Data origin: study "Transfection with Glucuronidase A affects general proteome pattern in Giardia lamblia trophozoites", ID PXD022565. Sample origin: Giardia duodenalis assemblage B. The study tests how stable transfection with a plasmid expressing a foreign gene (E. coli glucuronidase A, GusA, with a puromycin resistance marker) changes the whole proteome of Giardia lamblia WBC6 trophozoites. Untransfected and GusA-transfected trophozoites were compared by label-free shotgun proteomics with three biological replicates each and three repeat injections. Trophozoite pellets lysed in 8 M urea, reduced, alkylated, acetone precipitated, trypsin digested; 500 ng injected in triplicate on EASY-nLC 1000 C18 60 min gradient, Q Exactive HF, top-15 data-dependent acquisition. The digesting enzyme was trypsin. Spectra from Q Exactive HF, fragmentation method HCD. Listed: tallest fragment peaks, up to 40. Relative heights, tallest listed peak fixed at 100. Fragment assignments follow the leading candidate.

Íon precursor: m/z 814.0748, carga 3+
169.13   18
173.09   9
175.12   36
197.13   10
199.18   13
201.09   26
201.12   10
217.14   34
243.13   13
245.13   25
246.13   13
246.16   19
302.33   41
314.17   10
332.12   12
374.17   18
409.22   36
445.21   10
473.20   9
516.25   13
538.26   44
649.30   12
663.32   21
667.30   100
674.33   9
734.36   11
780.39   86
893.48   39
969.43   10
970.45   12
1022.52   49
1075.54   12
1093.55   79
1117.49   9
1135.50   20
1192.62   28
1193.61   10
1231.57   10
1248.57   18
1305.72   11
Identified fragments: 175.12 y1 +R | 246.16 y2 +A | 409.22 y3 +Y | 538.26 y4 +E | 667.30 y5 +E | 780.39 y6 +L | 893.48 y7 +L | 1022.52 y8 +E | 1093.55 y9 +A | 1192.62 y10 +V | 1305.72 y11 +L | 245.13 b2 +LM | 374.17 b3 +E | 445.21 b4 +A | 516.25 b5 +A | 663.32 b6 +F | 734.36 b7 +A | 1135.50 b11 | 649.30 y5-H2O | 1075.54 y9-H2O | 1117.49 b11-H2O | 1231.57 b12-NH3 | 217.14 a2 | 173.09 EA-CO internal | 201.09 EA internal | 243.13 EL internal | 314.17 AEL internal | 332.12 MEA internal
Best hit: LMEAAFAGNTELVAELLEEYAR
Conf.: 99%
Mods: none
Chemical formula: C108H170N26O36S
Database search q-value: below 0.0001